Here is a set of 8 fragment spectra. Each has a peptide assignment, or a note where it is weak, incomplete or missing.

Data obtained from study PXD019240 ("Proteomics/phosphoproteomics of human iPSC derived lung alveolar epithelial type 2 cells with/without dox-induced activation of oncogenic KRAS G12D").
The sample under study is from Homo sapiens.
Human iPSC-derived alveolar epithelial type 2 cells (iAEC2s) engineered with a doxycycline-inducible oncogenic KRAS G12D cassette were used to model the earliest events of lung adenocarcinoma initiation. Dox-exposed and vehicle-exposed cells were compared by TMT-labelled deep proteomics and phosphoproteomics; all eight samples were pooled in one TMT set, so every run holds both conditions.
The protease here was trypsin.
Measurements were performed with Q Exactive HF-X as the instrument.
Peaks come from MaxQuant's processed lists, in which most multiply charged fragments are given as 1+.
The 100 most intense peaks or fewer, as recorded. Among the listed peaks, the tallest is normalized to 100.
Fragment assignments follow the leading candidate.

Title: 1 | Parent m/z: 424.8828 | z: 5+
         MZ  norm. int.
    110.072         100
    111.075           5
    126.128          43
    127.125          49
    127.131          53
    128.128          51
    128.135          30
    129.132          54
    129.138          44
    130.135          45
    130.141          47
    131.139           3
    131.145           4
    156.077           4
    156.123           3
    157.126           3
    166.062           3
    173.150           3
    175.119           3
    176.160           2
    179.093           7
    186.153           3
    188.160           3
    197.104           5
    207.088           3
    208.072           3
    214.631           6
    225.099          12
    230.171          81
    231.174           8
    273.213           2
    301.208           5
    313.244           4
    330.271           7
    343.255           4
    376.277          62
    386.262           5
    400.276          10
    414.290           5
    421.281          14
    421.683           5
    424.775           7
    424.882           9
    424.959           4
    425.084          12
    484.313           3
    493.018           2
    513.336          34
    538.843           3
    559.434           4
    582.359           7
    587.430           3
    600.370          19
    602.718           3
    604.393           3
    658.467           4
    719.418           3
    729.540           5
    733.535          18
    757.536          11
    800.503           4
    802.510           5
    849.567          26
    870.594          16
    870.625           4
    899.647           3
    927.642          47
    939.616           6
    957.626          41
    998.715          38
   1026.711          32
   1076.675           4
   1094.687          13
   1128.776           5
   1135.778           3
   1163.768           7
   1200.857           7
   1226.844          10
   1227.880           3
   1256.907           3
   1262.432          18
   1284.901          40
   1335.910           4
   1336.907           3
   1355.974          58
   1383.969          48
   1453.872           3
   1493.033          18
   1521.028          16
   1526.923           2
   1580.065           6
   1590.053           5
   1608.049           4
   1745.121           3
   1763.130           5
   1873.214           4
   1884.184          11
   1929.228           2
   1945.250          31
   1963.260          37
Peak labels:
- 110.072: imm. H
- 230.171: cleaved tag
- 376.277: y1
- 129.132: reporter ion
- 127.131: reporter ion
- 128.128: reporter ion
- 127.125: reporter ion
- 130.141: reporter ion
- 927.642: b5
- 130.135: reporter ion
- 129.138: reporter ion
- 126.128: reporter ion
- 957.626: y4
- 998.715: a6
- 1026.711: b6
- 128.135: reporter ion
- 733.535: y2
- 870.594: y3
- 421.281: parent-H2O⁵⁺
- 1094.687: y5
- 425.084: parent⁵⁺ 13C
- 400.276: b2
- 424.882: parent⁵⁺
- 231.174: cleaved tag 13C
- 582.359: int SHK[TMT6plex]
- 1163.768: b7
- 939.616: y4-H2O
- 111.075: imm. H 13C
- 301.208: b1
- 1076.675: y5-H2O
- 131.145: reporter ion
- 870.625: b4
- 1608.049: y8
- 899.647: a5
- 1135.778: a7
- 131.139: reporter ion
- 719.418: int HSHK[TMT6plex]
- 538.843: y5-H2O²⁺
- 1745.121: b10
- 273.213: a1
Plausible peptides:
1. [TMT6plex]-AVLK[TMT6plex]GVHSHK[TMT6plex]K[TMT6plex] (90%)
Elemental formula: C86[13C]16H174N22[15N]4O21 | Monoisotopic mass: 2119.3765 Da | Share of listed intensity explained: 63% | Cleavages seen: 10 of 10

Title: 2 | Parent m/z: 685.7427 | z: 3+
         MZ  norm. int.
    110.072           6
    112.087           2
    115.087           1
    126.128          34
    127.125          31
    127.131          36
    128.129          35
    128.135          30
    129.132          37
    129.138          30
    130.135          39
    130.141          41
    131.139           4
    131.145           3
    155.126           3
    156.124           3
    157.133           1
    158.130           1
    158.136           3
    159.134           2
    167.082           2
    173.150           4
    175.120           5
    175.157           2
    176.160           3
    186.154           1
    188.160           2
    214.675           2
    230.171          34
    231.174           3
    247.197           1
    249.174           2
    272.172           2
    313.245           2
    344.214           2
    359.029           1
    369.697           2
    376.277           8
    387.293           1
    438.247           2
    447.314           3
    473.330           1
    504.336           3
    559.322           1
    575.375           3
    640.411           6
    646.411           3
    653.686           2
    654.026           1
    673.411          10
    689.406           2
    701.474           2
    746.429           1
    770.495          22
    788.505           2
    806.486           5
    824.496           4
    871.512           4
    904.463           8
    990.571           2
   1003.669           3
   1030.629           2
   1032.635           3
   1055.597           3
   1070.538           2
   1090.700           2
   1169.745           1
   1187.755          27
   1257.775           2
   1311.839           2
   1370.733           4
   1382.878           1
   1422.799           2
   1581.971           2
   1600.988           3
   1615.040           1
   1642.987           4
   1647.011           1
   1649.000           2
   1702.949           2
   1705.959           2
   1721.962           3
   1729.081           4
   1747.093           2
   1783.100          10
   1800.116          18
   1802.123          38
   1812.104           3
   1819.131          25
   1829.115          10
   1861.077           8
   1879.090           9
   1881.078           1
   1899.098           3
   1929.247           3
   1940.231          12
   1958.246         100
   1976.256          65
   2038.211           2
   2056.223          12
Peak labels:
- 130.141: reporter ion
- 130.135: reporter ion
- 129.132: reporter ion
- 127.131: reporter ion
- 128.129: reporter ion
- 230.171: cleaved tag
- 126.128: reporter ion
- 127.125: reporter ion
- 128.135: reporter ion
- 129.138: reporter ion
- 1187.755: y7
- 770.495: b3-H3PO4
- 376.277: y1
- 131.139: reporter ion
- 231.174: cleaved tag 13C
- 575.375: y3
- 131.145: reporter ion
- 504.336: y2
- 646.411: y4
- 1003.669: y5
- 344.214: b1
- 701.474: b2
- 1311.839: b6-H3PO4
- 1581.971: b9-H3PO4
- 1090.700: y6
- 1382.878: b7-H3PO4
- 1169.745: y7-H2O
Plausible peptides:
1. [TMT6plex]-NK[TMT6plex]S[Phospho]PSK[TMT6plex]AAQK[TMT6plex] (90%)
Elemental formula: C76[13C]16H160N19[15N]4O26P | Monoisotopic mass: 2054.2061 Da | Share of listed intensity explained: 48% | Cleavages seen: 9 of 9 | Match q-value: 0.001 | From protein: High mobility group protein HMGI-C (HMGA2, P52926) | Position in protein: 57-66

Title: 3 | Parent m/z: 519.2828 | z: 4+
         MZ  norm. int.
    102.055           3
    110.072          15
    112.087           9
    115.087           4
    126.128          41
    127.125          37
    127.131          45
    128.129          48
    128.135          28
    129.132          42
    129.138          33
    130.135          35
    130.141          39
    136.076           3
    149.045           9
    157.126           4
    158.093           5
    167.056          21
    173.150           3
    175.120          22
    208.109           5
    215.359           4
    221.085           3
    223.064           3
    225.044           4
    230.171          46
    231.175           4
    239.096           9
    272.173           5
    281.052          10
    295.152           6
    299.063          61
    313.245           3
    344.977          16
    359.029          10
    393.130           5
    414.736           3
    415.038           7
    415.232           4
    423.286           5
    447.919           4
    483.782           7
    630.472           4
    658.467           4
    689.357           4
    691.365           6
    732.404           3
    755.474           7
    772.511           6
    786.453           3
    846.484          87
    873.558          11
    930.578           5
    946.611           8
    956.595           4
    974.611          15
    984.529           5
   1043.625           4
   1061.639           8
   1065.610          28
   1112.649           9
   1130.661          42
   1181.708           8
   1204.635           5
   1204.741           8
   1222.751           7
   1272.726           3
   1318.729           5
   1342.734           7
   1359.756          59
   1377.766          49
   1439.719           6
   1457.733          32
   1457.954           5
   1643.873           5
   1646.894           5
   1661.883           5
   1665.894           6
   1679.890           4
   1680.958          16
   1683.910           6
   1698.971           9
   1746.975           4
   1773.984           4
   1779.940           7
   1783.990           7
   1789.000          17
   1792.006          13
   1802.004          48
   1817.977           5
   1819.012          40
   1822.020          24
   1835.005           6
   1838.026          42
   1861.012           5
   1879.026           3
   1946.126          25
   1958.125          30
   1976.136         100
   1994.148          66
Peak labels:
- 846.484: y5
- 128.129: reporter ion
- 230.171: cleaved tag
- 127.131: reporter ion
- 129.132: reporter ion
- 1130.661: b7-H3PO4
- 126.128: reporter ion
- 130.141: reporter ion
- 127.125: reporter ion
- 130.135: reporter ion
- 129.138: reporter ion
- 128.135: reporter ion
- 175.120: y1
- 974.611: b5
- 873.558: b4
- 112.087: imm. R-NH3
- 946.611: a5
- 1061.639: b6
- 772.511: b3
- 158.093: y1-NH3
- 1204.635: y9-H3PO4
- 956.595: b5-H2O
- 658.467: b2
- 231.175: cleaved tag 13C
- 1043.625: b6-H2O
- 630.472: a2
- 415.232: y5-NH3²⁺
- 732.404: y4-NH3
Plausible peptides:
1. [TMT6plex]-AK[TMT6plex]NTTSS[Phospho]PC[Carbamidomethyl]K[TMT6plex]GR (95%)
Elemental formula: C75[13C]12H152N22[15N]3O28PS | Monoisotopic mass: 2073.1011 Da | Share of listed intensity explained: 39% | Cleavages seen: 7 of 11 | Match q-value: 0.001 | From protein: Retinoic acid-induced protein 1 (RAI1, Q7Z5J4) | Position in protein: 1545-1556

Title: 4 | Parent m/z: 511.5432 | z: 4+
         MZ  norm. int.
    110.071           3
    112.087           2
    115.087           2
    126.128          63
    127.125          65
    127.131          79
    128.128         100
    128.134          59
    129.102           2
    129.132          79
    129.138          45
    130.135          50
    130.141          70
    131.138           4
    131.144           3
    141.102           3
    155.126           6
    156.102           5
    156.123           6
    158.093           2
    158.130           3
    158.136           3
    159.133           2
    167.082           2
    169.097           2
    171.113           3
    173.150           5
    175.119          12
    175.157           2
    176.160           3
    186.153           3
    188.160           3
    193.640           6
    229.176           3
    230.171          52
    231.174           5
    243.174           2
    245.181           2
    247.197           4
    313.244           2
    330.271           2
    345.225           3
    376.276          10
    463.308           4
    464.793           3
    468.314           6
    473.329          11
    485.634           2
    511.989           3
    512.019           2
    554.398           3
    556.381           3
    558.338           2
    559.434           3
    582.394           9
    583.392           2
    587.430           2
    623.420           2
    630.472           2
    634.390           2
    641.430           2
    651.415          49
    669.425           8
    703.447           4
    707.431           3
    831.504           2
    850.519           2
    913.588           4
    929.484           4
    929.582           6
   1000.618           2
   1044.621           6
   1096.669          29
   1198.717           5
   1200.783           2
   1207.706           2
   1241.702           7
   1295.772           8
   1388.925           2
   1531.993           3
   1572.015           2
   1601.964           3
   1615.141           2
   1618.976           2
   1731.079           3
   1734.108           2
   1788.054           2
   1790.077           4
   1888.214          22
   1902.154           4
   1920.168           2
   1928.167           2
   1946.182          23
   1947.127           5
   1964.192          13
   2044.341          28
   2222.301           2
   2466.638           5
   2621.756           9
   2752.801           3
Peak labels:
- 128.128: reporter ion
- 127.131: reporter ion
- 129.132: reporter ion
- 130.141: reporter ion
- 127.125: reporter ion
- 126.128: reporter ion
- 128.134: reporter ion
- 230.171: cleaved tag
- 130.135: reporter ion
- 651.415: b4-H2O
- 129.138: reporter ion
- 1096.669: y8
- 175.119: y1
- 582.394: b3
- 669.425: b4
- 193.640: b1²⁺
- 468.314: b2-NH3
- 231.174: cleaved tag 13C
- 131.138: reporter ion
- 929.484: b6-H2O
- 131.144: reporter ion
- 464.793: y6²⁺
- 554.398: a3
- 345.225: y3
- 641.430: a4
- 583.392: b3 13C
- 158.093: y1-NH3
- 112.087: imm. R-NH3
- 243.174: b2²⁺
Plausible peptides:
1. [TMT6plex]-RVPSPT[Phospho]PAPK[TMT6plex]EAVR (95%)
2. [TMT6plex]-RVPS[Phospho]PTPAPK[TMT6plex]EAVR (5%)
Elemental formula: C82[13C]8H154N23[15N]2O26P | Monoisotopic mass: 2042.1444 Da | Share of listed intensity explained: 72% | Cleavages seen: 8 of 13 | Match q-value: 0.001 | From protein: Serine/arginine repetitive matrix protein 2 (SRRM2, Q9UQ35) | Position in protein: 2578-2591

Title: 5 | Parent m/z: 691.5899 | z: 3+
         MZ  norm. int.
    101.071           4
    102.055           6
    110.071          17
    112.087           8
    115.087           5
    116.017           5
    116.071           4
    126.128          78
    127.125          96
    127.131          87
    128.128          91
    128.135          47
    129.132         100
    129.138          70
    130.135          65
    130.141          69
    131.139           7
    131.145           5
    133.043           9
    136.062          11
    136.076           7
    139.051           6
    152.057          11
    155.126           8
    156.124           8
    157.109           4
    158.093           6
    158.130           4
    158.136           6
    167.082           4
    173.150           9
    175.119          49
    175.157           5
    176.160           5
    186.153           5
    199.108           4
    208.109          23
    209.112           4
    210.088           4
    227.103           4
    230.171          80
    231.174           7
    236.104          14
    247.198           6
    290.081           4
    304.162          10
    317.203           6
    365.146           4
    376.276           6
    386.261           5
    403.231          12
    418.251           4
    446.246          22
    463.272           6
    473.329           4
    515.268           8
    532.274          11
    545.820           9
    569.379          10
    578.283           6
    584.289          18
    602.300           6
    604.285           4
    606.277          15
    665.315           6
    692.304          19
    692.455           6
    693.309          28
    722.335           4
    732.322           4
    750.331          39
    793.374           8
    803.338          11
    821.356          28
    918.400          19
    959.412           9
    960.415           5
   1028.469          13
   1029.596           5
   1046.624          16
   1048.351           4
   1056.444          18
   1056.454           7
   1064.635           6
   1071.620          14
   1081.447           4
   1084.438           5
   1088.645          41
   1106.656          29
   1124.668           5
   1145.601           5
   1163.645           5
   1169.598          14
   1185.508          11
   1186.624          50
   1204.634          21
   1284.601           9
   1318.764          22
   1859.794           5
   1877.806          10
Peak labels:
- 129.132: reporter ion
- 127.125: reporter ion
- 128.128: reporter ion
- 127.131: reporter ion
- 230.171: cleaved tag
- 126.128: reporter ion
- 129.138: reporter ion
- 130.141: reporter ion
- 130.135: reporter ion
- 175.119: y1
- 128.135: reporter ion
- 750.331: b5
- 693.309: b4
- 446.246: b2
- 918.400: y7
- 606.277: b3
- 403.231: y3
- 532.274: y4
- 803.338: y6-H2O
- 304.162: y2
- 133.043: imm. C(cam)
- 112.087: imm. R-NH3
- 131.139: reporter ion
- 231.174: cleaved tag 13C
- 158.093: y1-NH3
- 665.315: a4
- 102.055: imm. E
- 578.283: a3
- 317.203: b1
- 131.145: reporter ion
- 722.335: a5
- 418.251: a2
- 157.109: y1-H2O
- 732.322: b5-H2O
Plausible peptides:
1. [TMT6plex]-SEC[Carbamidomethyl]SGAS[Phospho]S[Phospho]PEC[Carbamidomethyl]EVER (99%)
Elemental formula: C71[13C]4H124N21[15N]O38P2S2 | Monoisotopic mass: 2071.7468 Da | Share of listed intensity explained: 62% | Cleavages seen: 10 of 14 | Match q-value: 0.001 | From protein: SH3 domain-binding protein 5 (SH3BP5, O60239) | Position in protein: 369-383

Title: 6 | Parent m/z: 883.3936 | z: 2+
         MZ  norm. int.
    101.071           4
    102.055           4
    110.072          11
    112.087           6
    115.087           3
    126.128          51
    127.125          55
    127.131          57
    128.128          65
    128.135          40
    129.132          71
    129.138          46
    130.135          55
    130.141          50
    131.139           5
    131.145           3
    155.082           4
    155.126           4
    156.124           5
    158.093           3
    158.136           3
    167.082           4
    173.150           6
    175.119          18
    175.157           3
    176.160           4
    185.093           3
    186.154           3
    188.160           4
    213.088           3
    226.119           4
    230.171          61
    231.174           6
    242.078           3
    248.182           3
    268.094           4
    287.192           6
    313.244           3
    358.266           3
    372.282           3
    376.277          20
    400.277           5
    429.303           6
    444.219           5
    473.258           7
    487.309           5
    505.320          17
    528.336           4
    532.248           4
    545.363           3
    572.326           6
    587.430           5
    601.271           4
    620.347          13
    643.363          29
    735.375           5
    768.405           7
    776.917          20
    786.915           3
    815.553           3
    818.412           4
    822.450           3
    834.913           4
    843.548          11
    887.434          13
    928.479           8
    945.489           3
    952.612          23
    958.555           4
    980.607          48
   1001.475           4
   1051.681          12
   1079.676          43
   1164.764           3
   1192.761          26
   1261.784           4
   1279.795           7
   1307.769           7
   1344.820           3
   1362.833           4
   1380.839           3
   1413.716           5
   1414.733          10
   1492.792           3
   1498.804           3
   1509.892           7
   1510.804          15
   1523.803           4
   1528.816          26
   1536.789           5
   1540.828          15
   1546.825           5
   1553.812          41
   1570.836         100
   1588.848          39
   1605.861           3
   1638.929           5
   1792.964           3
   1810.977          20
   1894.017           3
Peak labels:
- 129.132: reporter ion
- 128.128: reporter ion
- 230.171: cleaved tag
- 127.131: reporter ion
- 130.135: reporter ion
- 127.125: reporter ion
- 126.128: reporter ion
- 130.141: reporter ion
- 129.138: reporter ion
- 128.135: reporter ion
- 643.363: b4
- 175.119: y1
- 287.192: b1
- 112.087: imm. R-NH3
- 231.174: cleaved tag 13C
- 400.277: b2
- 131.139: reporter ion
- 532.248: y5-H3PO4
- 101.071: imm. Q
- 528.336: b3
- 131.145: reporter ion
- 372.282: a2
- 158.093: y1-NH3
Plausible peptides:
1. [TMT6plex]-GLQDGLRS[Phospho]SSNS[Phospho]R (70%)
2. [TMT6plex]-GLQDGLRSSS[Phospho]NS[Phospho]R (5%)
3. [TMT6plex]-GLQDGLRS[Phospho]SS[Phospho]NSR (5%)

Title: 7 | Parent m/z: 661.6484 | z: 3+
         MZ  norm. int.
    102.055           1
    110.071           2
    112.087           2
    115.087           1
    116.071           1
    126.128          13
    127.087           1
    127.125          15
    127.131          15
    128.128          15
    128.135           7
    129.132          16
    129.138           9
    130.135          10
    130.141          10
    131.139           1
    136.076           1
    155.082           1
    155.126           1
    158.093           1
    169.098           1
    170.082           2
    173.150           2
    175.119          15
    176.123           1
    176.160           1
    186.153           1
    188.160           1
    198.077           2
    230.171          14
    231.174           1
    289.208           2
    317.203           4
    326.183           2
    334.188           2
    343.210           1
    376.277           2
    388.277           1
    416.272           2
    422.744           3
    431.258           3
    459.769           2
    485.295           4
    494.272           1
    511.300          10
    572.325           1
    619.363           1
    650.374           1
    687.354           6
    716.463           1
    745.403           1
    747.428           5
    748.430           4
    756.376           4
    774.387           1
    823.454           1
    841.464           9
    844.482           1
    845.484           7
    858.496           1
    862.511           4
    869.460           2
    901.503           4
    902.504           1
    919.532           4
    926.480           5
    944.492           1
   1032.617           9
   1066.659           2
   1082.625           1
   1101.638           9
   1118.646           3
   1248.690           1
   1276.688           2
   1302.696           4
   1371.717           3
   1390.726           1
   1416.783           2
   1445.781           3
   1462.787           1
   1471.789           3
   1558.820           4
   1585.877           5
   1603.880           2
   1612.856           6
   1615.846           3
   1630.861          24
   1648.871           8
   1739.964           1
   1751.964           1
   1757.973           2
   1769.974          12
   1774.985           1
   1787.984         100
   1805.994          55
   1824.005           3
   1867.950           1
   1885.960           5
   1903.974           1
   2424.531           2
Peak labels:
- 129.132: reporter ion
- 127.125: reporter ion
- 127.131: reporter ion
- 175.119: y1
- 128.128: reporter ion
- 230.171: cleaved tag
- 126.128: reporter ion
- 130.141: reporter ion
- 130.135: reporter ion
- 511.300: y5
- 129.138: reporter ion
- 128.135: reporter ion
- 687.354: b5-H3PO4
- 747.428: y7-NH3
- 317.203: b1
- 901.503: y9-NH3
- 748.430: y7-NH3 13C
- 485.295: b3-H3PO4
- 1302.696: y13-H3PO4
- 422.744: y8-NH3²⁺
- 431.258: y8²⁺
- 416.272: b2
- 112.087: imm. R-NH3
- 326.183: y3-NH3
- 459.769: y9²⁺
- 289.208: a1
- 158.093: y1-NH3
- 343.210: y3
- 388.277: a2
- 844.482: y8-NH3
- 176.123: y1 13C
- 572.325: b4-H3PO4
- 231.174: cleaved tag 13C
- 902.504: y9-NH3 13C
- 131.139: reporter ion
- 650.374: y6-NH3
- 494.272: y5-NH3
Plausible peptides:
1. [TMT6plex]-SVS[Phospho]SDS[Phospho]LGPPRPAPAR (90%)
2. [TMT6plex]-SVSS[Phospho]DS[Phospho]LGPPRPAPAR (5%)
Elemental formula: C75[13C]4H134N23[15N]O31P2 | Monoisotopic mass: 1981.9227 Da | Share of listed intensity explained: 38% | Cleavages seen: 7 of 15 | From protein: Calmodulin-regulated spectrin-associated protein 3 (CAMSAP3, Q9P1Y5) | Position in protein: 429-444

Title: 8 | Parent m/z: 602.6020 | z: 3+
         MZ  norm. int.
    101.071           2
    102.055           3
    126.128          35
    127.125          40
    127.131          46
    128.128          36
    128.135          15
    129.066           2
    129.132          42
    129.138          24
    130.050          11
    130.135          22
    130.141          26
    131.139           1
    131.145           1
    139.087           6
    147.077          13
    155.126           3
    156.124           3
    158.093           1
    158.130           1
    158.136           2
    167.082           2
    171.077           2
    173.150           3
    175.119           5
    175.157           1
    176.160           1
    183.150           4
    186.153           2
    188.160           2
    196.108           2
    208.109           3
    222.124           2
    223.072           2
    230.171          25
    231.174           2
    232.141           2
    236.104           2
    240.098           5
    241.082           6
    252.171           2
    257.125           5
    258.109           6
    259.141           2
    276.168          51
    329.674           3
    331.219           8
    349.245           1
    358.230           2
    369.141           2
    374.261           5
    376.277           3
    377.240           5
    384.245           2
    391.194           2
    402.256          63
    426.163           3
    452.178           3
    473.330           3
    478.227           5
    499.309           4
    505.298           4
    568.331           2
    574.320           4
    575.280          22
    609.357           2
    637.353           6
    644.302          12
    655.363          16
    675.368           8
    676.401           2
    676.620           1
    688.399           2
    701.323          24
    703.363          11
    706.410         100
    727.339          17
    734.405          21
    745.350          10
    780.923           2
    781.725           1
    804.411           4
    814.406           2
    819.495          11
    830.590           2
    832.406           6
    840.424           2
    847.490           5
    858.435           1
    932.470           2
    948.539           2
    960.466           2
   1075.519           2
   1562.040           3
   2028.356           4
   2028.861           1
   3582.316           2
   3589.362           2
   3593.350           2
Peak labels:
- 402.256: b2
- 276.168: y2
- 127.131: reporter ion
- 129.132: reporter ion
- 127.125: reporter ion
- 128.128: reporter ion
- 126.128: reporter ion
- 130.141: reporter ion
- 230.171: cleaved tag
- 129.138: reporter ion
- 575.280: y5
- 130.135: reporter ion
- 655.363: b5-H3PO4
- 128.135: reporter ion
- 644.302: y6-H3PO4
- 745.350: y7-H3PO4
- 331.219: b1
- 175.119: y1
- 374.261: a2
- 478.227: y4
- 499.309: b3
- 384.245: b2-H2O
- 259.141: y2-NH3
- 231.174: cleaved tag 13C
- 568.331: b4-H2O
- 391.194: y3
- 858.435: y8-H3PO4
- 131.139: reporter ion
- 158.093: y1-NH3
- 131.145: reporter ion
Plausible peptides:
1. [TMT6plex]-TAPSS[Phospho]PLTS[Phospho]PSDTR (70%)
2. [TMT6plex]-TAPS[Phospho]SPLTS[Phospho]PSDTR (25%)
From protein: Testis-expressed protein 2 (TEX2, Q8IWB9) | Position in protein: 262-275